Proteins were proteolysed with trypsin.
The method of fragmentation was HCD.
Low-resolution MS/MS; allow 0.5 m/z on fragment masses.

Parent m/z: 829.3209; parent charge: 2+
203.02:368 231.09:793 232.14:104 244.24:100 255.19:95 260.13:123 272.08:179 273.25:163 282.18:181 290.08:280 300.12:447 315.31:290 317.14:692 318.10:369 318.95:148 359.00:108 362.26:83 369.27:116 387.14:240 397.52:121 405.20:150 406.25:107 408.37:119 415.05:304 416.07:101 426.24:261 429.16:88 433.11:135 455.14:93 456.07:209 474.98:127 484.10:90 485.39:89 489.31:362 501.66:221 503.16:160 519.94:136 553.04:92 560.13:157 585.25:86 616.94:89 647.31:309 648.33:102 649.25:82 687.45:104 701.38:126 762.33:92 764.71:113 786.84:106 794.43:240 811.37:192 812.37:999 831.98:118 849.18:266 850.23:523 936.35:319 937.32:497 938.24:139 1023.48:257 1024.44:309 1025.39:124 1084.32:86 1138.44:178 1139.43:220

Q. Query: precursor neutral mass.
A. The calculation (m/z − 1.00728) × 2 returns 1656.627 Da.

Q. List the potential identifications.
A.
- DDSDSDSSSDSAGDGLK (0.99)

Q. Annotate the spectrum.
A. 260.13: y2, 317.14: y3, 489.31: y5, 647.31: y7, 762.33: y8, 936.35: y10, 1023.48: y11, 1138.44: y12, 231.09: b2, 433.11: b4, 300.12: b3-H2O, 415.05: b4-H2O, 203.02: a2, 290.08: a3, 405.20: a4, 416.07: b4-H2O isotope, 648.33: y7 isotope

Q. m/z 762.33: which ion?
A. m/z 762.33 = y8; the last 8 residues (DSAGDGLK), charge 1+.

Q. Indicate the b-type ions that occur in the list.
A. b2 and b4.

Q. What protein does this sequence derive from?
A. Uncharacterized membrane protein YrrS (yrrS, O32031), residues 107 to 123.

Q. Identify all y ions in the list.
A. y2, y3, y5, y7, y8, y10, y11 and y12.